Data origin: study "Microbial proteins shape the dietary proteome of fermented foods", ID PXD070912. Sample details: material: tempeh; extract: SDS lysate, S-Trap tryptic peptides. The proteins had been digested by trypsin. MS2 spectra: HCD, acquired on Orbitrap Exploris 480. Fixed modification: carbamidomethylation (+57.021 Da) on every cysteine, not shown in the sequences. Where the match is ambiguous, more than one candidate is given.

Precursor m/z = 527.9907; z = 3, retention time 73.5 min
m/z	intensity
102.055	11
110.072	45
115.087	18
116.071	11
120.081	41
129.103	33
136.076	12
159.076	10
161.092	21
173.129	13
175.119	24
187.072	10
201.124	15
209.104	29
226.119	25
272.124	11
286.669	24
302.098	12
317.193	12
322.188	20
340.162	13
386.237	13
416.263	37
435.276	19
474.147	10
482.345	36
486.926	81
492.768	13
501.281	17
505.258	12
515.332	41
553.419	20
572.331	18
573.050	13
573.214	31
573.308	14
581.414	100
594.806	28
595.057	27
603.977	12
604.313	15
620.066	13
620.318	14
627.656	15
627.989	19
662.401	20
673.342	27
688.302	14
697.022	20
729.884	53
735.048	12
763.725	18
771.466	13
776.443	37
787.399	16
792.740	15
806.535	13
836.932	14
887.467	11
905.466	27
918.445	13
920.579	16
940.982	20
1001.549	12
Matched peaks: 581.41 = b5 | 515.33 = y5 | 120.08 = b2-NH3²⁺ | 416.26 = y4 | 776.44 = y7 | 482.35 = b4 | 175.12 = y1 | 662.40 = y6 | 553.42 = a5 | 501.28 = y9²⁺ | 340.16 = internal PQN | 492.77 = y9-NH3²⁺ | 1001.55 = y9 | 317.19 = y3 | 887.47 = y8-NH3
Putative peptide: RVLIVPQNFVVAAR
P(correct): 0.99
Also possible: none
Molecular formula: C73H124N22O17
Matched intensity: 31%
Backbone bonds with an ion: 8 of 13